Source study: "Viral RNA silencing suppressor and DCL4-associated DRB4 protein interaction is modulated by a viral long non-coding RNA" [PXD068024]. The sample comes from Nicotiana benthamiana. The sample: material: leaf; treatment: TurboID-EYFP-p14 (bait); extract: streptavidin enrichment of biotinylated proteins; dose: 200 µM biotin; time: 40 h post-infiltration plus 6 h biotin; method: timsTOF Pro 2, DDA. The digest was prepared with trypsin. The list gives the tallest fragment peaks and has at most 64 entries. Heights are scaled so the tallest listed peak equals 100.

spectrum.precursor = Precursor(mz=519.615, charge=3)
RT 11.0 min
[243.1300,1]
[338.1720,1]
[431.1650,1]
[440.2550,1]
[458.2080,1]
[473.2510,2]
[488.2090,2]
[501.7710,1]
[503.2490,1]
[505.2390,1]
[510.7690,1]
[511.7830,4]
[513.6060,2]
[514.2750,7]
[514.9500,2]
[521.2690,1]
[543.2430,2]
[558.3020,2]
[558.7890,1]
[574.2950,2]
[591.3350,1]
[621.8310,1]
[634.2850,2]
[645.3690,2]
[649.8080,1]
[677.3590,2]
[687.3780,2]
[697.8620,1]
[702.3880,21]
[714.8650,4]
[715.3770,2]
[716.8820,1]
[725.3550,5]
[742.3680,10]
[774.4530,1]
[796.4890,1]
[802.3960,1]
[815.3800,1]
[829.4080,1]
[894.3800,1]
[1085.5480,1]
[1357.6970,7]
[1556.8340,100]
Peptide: KALENADLGGDRLGK
Conf.: almost certain, 99%
Also possible: none
Formula: C65H113N21O23
Theoretical neutral mass: 1555.8318 Da
Matched intensity: 74%
Bonds covered: 7 of 14
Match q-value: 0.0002
Order not shown by the fragments: L3-E4, N5-D7, G10-L13, G14-K15
Annotation:
645.3690,y6+
702.3880,y7+
558.3020,y11++
1357.6970,y13+
714.8650,y14++
742.3680,b7+
677.3590,b13++
725.3550,b7-NH3+
513.6060,prec-H2O+++
1556.8340,prec+